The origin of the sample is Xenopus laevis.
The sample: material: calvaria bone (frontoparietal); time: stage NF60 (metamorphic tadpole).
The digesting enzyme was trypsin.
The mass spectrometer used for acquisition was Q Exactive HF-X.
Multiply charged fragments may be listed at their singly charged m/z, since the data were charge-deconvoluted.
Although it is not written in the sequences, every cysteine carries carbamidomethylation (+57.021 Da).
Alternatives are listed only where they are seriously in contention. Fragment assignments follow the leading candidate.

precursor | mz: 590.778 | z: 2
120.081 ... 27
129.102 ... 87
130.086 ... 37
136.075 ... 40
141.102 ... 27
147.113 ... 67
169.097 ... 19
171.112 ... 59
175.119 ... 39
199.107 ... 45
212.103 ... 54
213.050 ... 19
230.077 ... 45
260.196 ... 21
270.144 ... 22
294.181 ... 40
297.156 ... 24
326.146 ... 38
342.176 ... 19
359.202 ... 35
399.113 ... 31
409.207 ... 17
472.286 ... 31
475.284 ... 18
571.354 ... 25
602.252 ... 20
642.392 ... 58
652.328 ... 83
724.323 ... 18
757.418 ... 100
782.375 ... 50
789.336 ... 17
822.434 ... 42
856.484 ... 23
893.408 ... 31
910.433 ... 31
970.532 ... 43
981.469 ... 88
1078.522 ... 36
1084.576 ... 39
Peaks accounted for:
y1 +K	147.11
y2 +F	294.18
y3 +D	409.21
y6 +GSV	652.33
y8 +GI	822.43
b2 +DN	230.08
y1-H2O	129.10
y1-NH3	130.09
b2-NH3	213.05
b4-NH3	399.11
imm F	120.08
Proposed sequence: DNEGIGSVDFK (99%)
Mods: none; Chemical formula: C50H77N13O20; Theoretical neutral mass: 1179.5408 Da; Matched intensity: 32%; Backbone bonds with an ion: 6 of 10; Observed mass: 1179.541 Da; Residues whose order the peaks leave open: D1-N2, G4-I5, G6-V8